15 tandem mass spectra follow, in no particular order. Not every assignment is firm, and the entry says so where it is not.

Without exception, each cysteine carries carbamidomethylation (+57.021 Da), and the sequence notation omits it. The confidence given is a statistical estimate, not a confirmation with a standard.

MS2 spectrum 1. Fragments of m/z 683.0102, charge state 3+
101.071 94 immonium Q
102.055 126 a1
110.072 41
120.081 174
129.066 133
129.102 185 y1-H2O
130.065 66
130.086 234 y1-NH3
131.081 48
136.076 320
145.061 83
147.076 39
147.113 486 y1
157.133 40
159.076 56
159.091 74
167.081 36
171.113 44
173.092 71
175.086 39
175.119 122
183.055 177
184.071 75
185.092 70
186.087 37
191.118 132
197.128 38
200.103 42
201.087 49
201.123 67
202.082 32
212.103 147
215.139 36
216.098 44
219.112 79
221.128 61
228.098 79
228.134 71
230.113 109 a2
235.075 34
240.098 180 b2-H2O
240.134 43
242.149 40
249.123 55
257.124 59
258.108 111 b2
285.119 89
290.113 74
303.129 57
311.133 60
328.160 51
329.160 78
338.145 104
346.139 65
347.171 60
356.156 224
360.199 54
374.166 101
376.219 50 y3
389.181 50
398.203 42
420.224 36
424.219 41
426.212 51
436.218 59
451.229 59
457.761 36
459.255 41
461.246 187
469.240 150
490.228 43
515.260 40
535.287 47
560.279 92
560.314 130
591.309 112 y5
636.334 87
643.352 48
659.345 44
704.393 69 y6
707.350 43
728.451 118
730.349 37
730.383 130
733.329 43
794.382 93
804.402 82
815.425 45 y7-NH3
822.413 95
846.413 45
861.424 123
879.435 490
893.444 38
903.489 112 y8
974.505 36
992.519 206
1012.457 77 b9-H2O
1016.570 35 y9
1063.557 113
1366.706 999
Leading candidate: EQLDSAEKEIAQLSQTQK at M+1
ID confidence: 0.65
Not ruled out: EQLDSAEKEIAQ(+0.98)LSQTQK, probability 0.15
Neutral mass: 2046.009 Da (M+1 peak)

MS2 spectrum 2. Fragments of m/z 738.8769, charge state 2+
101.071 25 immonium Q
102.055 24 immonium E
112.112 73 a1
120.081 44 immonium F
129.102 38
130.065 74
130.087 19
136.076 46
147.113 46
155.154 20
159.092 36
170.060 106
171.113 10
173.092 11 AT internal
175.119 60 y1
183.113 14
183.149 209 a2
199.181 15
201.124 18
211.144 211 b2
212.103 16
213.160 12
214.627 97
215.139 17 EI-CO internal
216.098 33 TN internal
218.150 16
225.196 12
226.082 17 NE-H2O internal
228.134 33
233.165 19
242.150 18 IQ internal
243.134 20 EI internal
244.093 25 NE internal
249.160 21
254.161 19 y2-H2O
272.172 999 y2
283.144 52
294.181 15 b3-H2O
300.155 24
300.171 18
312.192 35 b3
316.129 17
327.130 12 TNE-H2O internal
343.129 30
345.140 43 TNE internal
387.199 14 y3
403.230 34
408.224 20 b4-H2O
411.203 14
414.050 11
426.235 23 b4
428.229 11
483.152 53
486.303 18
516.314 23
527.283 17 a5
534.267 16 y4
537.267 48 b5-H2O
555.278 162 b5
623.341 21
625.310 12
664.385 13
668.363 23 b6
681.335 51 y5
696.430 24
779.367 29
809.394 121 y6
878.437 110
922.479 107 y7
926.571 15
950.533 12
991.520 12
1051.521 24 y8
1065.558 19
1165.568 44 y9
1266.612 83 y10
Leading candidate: (+26.02)-LATNEIQFFDPR
ID confidence: 0.85
Calculated mass: 1475.7409 Da
Matched intensity: 68%
Backbone bonds with an ion: 10 of 11
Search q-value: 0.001
Neutral mass: 1475.739 Da

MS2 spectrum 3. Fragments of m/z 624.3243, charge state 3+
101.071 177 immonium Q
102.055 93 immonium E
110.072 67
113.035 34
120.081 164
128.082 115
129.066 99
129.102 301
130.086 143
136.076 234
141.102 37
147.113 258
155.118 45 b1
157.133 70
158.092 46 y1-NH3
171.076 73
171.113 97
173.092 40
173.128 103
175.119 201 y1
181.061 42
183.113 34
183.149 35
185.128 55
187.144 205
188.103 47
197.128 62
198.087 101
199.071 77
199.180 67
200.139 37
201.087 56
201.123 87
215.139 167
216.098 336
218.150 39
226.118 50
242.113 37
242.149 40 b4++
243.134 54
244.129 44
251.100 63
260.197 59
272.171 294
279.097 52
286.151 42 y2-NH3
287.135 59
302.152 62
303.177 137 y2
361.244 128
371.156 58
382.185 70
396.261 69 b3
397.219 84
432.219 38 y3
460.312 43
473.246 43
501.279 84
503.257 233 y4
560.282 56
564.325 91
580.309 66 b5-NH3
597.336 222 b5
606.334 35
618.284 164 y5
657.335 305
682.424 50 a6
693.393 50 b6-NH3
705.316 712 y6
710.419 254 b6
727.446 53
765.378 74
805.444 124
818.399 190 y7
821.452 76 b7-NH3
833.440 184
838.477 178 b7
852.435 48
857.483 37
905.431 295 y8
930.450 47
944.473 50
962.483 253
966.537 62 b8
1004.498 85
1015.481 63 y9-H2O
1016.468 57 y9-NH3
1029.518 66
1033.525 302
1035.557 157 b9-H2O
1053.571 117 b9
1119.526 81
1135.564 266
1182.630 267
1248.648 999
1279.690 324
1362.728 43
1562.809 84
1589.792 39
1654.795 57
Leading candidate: (+26.02)-KQISNLQQSISDAEQR
ID confidence: 0.65
Neutral mass: 1869.951 Da

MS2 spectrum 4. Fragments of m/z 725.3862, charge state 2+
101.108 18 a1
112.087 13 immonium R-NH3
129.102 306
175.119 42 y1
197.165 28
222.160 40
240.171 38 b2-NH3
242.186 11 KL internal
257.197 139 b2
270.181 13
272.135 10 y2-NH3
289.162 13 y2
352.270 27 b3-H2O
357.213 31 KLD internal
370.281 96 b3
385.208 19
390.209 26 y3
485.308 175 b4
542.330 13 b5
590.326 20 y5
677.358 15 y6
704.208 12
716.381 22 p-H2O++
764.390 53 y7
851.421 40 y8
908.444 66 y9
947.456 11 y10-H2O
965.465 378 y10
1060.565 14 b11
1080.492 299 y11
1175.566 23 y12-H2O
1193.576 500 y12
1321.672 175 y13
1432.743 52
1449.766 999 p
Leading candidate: KKLDGGSSSSLTNR
ID confidence: 0.75
Neutral mass: 1448.758 Da

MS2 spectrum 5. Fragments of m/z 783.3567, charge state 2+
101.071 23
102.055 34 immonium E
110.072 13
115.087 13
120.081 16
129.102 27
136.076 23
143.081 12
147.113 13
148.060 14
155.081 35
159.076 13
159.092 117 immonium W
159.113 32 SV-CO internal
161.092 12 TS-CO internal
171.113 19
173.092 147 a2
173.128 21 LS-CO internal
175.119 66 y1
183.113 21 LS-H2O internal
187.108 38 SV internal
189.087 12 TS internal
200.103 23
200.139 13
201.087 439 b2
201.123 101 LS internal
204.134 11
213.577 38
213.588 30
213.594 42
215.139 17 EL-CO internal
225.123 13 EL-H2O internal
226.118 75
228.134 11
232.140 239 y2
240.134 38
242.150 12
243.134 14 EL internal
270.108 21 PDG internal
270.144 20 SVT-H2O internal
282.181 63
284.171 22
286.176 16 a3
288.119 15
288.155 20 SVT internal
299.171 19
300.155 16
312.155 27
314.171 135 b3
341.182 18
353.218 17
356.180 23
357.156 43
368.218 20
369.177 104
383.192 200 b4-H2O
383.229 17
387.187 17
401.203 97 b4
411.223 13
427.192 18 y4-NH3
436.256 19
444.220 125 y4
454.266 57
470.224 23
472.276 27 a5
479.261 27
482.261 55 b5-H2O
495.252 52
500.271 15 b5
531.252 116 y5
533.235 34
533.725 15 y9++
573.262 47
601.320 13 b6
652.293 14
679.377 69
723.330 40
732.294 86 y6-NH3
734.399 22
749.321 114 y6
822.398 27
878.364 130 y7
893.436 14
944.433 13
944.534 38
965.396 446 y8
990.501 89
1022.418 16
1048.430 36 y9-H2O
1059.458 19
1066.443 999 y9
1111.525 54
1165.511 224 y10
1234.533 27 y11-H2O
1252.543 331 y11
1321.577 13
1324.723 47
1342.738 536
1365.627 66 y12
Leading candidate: AELSVTSEW(+31.99)SPDGR
ID confidence: 0.90
Calculated mass: 1564.7005 Da
Matched intensity: 68%
Backbone bonds with an ion: 11 of 13
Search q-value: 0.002
Neutral mass: 1564.699 Da

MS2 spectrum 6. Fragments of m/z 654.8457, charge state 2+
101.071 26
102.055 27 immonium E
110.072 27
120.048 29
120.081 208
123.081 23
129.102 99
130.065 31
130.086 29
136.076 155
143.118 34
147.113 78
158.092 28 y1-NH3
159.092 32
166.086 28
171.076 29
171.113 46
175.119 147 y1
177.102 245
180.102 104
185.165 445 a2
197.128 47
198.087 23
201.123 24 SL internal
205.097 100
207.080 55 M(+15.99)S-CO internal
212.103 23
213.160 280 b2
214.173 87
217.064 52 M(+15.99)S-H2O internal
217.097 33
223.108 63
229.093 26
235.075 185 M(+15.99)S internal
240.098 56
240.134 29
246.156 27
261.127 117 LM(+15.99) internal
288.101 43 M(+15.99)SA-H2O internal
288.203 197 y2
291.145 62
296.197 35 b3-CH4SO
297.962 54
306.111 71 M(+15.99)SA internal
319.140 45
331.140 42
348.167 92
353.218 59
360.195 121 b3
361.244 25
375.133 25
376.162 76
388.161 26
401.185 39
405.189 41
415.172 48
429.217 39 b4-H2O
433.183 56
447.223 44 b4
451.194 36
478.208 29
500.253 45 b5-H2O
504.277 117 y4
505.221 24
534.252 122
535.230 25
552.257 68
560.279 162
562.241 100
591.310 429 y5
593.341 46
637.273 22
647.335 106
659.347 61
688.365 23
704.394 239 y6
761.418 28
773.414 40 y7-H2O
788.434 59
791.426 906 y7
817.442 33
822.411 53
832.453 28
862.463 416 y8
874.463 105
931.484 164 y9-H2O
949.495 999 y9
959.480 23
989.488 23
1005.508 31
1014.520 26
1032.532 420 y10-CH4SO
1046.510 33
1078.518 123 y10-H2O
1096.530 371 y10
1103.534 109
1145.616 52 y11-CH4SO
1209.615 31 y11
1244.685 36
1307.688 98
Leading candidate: VLM(+15.99)SASLSSELR
ID confidence: 0.75
Neutral mass: 1307.677 Da

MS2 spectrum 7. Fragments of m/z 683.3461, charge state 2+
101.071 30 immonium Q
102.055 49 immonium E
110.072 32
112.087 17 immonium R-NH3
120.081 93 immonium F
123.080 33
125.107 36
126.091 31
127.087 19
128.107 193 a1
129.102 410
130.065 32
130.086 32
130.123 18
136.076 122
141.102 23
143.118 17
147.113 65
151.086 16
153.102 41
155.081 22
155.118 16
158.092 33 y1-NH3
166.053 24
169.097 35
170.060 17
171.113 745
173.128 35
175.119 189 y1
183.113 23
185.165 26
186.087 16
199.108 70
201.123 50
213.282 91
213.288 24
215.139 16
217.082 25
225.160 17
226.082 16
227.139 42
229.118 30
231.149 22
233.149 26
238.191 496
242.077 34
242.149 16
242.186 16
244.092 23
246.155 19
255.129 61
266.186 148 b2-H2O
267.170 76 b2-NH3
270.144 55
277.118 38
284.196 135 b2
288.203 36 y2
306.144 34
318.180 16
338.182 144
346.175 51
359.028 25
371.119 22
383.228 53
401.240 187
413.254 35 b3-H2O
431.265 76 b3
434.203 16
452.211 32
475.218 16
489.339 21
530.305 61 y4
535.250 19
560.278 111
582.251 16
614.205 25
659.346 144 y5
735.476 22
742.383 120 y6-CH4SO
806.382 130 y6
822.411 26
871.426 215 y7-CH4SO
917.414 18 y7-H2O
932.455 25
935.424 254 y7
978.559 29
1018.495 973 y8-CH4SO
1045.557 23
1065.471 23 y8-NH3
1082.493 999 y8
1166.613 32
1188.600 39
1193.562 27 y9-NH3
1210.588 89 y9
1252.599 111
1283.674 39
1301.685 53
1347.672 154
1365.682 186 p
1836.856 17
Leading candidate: (+42.01)-IKFEM(+15.99)EQNLR
ID confidence: 0.85
Calculated mass: 1364.6758 Da
Matched intensity: 50%
Backbone bonds with an ion: 8 of 9
From protein: Keratin, type I cytoskeletal 9 (KRT9, P35527)
Location: 241-250
Neutral mass: 1364.678 Da

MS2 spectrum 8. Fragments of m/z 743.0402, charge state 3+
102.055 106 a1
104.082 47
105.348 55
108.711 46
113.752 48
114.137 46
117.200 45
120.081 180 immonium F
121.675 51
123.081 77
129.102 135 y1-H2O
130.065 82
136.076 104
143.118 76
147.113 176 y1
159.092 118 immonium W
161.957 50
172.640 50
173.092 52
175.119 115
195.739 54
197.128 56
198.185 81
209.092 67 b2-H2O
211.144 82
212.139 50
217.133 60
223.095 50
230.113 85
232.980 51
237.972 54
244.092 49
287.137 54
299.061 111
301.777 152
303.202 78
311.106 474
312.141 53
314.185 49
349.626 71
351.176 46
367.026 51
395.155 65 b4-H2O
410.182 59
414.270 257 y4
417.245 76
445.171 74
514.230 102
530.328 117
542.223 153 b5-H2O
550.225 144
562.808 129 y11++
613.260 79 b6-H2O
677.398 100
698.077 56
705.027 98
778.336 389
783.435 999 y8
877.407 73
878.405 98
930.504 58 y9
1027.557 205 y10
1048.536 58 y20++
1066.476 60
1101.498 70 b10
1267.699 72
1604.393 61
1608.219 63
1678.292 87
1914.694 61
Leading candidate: EPEGFAIWNGPPFPSGQPGIK at M+2
ID confidence: 0.90
Calculated mass: 2224.0953 Da
Matched intensity: 39%
Backbone bonds with an ion: 7 of 20
Neutral mass: 2226.099 Da (M+2 peak)

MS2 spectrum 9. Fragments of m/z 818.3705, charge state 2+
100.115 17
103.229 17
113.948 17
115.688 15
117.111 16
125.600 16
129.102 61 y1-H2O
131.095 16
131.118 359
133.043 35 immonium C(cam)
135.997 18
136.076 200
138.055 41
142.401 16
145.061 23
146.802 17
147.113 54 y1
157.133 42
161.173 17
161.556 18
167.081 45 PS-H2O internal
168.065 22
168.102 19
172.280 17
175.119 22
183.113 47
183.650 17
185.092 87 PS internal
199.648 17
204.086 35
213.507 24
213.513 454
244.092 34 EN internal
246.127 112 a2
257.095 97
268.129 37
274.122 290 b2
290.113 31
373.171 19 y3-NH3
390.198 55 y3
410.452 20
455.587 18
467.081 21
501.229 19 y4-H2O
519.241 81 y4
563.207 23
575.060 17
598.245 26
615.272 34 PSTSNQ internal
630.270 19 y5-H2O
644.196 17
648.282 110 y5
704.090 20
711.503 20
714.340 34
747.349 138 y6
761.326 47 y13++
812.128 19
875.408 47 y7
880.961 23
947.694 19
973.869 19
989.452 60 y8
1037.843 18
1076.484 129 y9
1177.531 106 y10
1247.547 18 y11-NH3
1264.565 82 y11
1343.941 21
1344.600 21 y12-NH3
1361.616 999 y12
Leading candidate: ICPSTSNQVEENEK at M+1
ID confidence: 0.99
Calculated mass: 1633.7254 Da
Matched intensity: 57%
Backbone bonds with an ion: 12 of 13
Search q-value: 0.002
From protein: Exocyst complex component Sec8 (LOC104235708, A0A1U7XLJ3)
Location: 848-861
Neutral mass: 1634.726 Da (M+1 peak)

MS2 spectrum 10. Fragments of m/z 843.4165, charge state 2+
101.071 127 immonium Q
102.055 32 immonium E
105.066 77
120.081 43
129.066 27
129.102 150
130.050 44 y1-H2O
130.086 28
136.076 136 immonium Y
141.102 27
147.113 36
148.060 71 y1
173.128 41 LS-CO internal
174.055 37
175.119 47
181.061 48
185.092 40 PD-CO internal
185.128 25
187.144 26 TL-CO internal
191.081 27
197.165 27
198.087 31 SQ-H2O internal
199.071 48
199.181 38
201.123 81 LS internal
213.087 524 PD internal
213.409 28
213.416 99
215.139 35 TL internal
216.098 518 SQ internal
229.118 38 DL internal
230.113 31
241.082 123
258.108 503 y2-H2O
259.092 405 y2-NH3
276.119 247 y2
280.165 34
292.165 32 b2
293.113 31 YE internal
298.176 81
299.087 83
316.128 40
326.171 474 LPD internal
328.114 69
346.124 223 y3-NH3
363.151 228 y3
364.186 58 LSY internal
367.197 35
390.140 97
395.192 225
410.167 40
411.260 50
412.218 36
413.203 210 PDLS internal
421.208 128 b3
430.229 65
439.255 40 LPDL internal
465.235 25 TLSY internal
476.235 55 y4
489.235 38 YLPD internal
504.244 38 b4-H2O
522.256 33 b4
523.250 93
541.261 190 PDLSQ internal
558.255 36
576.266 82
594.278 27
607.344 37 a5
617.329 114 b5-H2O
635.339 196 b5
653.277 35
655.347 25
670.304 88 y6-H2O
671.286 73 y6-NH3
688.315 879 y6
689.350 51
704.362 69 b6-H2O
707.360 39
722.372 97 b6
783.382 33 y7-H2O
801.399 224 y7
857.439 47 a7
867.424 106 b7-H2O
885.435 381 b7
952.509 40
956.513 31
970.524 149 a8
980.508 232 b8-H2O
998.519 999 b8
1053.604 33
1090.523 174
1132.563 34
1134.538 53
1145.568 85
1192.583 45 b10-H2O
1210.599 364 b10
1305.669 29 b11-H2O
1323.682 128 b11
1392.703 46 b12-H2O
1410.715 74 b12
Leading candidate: KYETLSYLPDLSQE
ID confidence: 0.99
Calculated mass: 1684.8196 Da
Matched intensity: 77%
Backbone bonds with an ion: 11 of 13
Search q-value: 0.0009
Neutral mass: 1684.818 Da

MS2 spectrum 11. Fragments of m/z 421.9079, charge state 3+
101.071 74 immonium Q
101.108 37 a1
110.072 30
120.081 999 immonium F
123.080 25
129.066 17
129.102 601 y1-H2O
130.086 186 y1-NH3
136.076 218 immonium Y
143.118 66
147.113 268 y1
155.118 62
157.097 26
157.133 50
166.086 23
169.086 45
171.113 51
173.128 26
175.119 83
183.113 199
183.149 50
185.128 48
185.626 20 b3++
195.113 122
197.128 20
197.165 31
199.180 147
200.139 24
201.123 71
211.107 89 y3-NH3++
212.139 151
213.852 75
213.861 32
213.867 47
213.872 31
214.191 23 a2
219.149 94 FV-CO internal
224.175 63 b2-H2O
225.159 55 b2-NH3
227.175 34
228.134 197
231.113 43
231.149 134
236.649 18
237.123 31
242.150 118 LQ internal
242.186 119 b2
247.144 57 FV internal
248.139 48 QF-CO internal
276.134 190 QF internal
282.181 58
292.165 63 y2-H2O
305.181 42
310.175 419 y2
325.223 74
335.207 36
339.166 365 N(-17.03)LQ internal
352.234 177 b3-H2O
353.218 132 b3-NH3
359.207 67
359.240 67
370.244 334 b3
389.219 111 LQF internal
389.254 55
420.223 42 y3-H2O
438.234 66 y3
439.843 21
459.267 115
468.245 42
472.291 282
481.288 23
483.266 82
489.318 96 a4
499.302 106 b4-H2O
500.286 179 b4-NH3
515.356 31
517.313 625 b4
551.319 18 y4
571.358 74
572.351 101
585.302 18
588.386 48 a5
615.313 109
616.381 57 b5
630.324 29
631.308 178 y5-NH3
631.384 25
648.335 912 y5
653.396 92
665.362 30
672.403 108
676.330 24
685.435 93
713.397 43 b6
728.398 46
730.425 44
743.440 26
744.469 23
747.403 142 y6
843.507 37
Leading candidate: KLQFVN(-17.03)LQYK
ID confidence: 0.75
Neutral mass: 1262.702 Da

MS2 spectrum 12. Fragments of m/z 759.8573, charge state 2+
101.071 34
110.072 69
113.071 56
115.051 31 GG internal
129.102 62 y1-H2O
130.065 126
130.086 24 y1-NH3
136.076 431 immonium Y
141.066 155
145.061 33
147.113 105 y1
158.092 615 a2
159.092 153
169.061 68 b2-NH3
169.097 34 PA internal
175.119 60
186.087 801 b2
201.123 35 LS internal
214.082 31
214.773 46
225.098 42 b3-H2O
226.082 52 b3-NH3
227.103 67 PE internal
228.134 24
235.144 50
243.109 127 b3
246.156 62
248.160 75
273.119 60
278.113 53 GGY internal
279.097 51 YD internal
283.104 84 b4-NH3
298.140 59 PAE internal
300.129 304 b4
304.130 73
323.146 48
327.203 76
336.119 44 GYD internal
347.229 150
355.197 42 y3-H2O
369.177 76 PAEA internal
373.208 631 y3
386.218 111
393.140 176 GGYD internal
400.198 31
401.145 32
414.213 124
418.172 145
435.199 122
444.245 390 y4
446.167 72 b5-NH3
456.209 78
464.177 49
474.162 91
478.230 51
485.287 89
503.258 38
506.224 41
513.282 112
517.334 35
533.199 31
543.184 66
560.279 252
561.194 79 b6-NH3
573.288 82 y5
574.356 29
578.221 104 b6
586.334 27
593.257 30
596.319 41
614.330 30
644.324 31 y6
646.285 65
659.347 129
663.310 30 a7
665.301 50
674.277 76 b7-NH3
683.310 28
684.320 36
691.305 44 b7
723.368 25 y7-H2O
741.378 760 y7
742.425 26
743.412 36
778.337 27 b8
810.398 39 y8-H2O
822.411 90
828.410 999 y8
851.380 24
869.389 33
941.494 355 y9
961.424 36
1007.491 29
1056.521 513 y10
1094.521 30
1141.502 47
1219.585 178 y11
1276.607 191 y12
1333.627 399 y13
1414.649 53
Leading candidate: NAGGYDLSPAEAPEK
ID confidence: 0.75
Neutral mass: 1517.700 Da

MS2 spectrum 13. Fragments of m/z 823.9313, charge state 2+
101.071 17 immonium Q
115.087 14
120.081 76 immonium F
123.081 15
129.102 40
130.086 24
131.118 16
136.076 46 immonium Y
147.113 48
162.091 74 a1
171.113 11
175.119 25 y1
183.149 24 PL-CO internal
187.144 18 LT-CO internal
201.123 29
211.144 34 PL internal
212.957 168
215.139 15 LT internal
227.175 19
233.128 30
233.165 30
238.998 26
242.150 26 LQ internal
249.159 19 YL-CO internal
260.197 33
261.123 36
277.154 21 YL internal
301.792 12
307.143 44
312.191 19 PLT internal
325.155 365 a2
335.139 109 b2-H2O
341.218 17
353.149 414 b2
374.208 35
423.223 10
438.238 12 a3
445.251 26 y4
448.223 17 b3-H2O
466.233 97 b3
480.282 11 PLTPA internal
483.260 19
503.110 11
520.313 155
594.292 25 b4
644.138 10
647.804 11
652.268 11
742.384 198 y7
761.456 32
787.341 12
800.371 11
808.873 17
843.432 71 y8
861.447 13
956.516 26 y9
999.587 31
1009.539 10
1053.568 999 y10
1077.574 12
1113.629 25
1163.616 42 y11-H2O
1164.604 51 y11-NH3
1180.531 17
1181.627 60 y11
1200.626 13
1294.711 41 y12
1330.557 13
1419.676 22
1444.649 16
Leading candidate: (+42.01)-FYLQPLTPAEAAQR
ID confidence: 0.75
Neutral mass: 1645.848 Da

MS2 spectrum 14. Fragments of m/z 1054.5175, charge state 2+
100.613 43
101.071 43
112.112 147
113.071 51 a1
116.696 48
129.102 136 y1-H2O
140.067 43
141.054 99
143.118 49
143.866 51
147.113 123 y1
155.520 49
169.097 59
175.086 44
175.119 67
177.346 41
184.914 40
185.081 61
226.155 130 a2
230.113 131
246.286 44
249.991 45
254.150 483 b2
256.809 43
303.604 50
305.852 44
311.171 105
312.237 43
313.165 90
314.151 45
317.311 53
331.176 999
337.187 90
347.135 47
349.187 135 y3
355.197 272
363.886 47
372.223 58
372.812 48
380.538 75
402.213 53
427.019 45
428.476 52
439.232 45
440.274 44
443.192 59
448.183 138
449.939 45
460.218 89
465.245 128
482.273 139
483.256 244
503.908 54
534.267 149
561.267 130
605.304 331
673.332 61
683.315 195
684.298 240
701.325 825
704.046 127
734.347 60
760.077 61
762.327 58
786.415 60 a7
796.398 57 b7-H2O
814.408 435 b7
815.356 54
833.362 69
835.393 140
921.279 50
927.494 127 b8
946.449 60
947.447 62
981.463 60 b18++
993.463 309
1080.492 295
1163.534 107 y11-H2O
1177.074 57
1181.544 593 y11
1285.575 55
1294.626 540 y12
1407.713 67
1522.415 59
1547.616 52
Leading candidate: (+26.02)-NLVSWTSIISGYAM(+15.99)HGMAK
ID confidence: 0.30
Neutral mass: 2107.020 Da

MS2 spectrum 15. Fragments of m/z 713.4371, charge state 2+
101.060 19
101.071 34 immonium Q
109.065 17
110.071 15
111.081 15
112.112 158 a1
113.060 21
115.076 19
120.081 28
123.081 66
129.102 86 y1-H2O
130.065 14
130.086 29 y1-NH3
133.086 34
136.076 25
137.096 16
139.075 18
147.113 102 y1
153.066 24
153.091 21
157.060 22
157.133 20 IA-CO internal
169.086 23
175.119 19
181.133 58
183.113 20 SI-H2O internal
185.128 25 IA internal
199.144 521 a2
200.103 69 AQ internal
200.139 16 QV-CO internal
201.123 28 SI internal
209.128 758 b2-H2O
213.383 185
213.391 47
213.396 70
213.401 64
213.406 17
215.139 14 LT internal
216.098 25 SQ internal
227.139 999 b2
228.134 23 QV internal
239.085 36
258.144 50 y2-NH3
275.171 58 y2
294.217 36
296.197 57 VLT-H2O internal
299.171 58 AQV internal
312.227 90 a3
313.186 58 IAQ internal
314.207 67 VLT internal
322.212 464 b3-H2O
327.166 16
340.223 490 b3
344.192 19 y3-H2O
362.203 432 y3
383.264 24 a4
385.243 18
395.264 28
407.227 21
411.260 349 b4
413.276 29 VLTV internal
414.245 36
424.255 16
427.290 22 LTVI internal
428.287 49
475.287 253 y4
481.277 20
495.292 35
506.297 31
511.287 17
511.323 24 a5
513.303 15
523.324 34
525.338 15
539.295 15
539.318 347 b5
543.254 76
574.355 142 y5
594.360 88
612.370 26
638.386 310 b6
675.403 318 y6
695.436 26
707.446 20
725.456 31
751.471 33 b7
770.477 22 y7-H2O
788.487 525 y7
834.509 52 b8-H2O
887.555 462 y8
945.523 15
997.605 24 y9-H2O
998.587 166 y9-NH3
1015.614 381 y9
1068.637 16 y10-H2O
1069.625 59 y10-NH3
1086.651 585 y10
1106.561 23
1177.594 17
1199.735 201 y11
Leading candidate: (+26.02)-LSIAQVLTVISQK
ID confidence: 0.90
Calculated mass: 1424.8603 Da
Matched intensity: 85%
Backbone bonds with an ion: 11 of 12
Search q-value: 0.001
Neutral mass: 1424.860 Da

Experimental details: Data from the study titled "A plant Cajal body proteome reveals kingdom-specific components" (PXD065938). Organism(s): Nicotiana benthamiana. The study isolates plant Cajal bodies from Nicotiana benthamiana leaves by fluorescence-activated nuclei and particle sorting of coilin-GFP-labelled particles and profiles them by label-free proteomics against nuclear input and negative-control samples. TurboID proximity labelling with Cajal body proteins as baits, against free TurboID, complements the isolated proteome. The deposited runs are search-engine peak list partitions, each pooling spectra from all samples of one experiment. Proteolysis was carried out with trypsin. Fragment m/z values are singly charged equivalents where a charge could be assigned, and as recorded otherwise.